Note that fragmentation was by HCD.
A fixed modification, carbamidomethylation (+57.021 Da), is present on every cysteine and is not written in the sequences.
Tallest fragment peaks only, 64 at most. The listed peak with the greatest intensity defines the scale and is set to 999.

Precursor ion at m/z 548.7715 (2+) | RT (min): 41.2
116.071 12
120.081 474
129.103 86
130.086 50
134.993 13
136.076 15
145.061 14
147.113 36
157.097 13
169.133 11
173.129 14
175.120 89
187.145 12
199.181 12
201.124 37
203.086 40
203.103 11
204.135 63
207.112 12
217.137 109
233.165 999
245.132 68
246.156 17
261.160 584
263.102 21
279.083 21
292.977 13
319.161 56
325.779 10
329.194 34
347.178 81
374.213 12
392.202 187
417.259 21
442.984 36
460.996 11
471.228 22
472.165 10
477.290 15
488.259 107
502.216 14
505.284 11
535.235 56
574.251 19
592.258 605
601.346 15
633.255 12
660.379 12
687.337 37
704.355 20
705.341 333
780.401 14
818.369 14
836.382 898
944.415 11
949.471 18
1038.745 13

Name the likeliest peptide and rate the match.
FIMIGSEDGK
Assignment confidence: 0.99

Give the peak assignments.
147.11 (y1 +K); 204.14 (y2 +G); 319.16 (y3 +D); 535.24 (y5 +SE); 592.26 (y6 +G); 705.34 (y7 +I); 836.38 (y8 +M); 949.47 (y9 +I); 261.16 (b2 +FI); 392.20 (b3 +M); 505.28 (b4 +I); 129.10 (y1-H2O); 130.09 (y1-NH3); 574.25 (y6-H2O); 687.34 (y7-H2O); 818.37 (y8-H2O); 233.17 (a2); 477.29 (a4); 145.06 (GS internal); 217.14 (IM-CO internal); 245.13 (IM internal); 120.08 (imm. F)

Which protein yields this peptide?
WD repeat-containing protein 82 (WDR82, Q6UXN9), residues 253 to 262.

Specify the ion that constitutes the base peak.
What appears at m/z 233.165 is a2, namely the first 2 residues (FI), charge 1+, minus CO.

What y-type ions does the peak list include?
y1, y2, y3, y5, y6, y7, y8 and y9.

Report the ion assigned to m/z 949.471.
The ion y9 gives the peak at m/z 949.471; it corresponds to the last 9 residues (IMIGSEDGK), charge 1+.